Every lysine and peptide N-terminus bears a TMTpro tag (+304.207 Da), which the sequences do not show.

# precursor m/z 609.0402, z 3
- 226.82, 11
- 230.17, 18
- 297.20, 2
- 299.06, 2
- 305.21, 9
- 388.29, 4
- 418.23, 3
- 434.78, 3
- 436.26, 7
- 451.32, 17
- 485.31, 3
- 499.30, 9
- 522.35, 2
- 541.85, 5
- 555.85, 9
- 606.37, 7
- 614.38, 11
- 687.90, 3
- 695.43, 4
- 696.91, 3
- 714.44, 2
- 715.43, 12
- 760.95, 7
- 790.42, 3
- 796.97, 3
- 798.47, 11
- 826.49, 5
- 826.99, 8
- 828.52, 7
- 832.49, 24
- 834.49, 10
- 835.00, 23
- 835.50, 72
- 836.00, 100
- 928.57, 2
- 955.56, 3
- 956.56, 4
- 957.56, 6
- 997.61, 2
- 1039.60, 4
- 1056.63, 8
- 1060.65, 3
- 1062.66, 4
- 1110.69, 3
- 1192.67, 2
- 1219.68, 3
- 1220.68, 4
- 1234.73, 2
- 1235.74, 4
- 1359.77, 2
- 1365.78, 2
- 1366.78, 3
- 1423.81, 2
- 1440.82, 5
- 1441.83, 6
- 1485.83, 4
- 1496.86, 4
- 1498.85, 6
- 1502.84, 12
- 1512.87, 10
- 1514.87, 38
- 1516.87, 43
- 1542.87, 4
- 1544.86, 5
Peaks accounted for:
y(1) +K	451.32
y(2) +Y	614.38
y(3) +T	715.43
y(4) +L	828.52
y(5) +E	957.56
y(6)++ +K	695.43
b(1) +M	436.26
b(2)++ +K	434.78
b(3) +E	997.61
b(3)++	499.30
b(4) +L	1110.69
b(4)++	555.85
b(5)++ +T	606.37
b(6)++ +Y	687.90
whole tag	305.21
Top hit: MKELTYK [firm, 99%]
Calculated mass: 1824.1001 Da
Error: -0.7 ppm
Bonds covered: 6 of 6
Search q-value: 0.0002
Order taken from the database: none

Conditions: Digestion protease: trypsin. Measured on Orbitrap Fusion Lumos.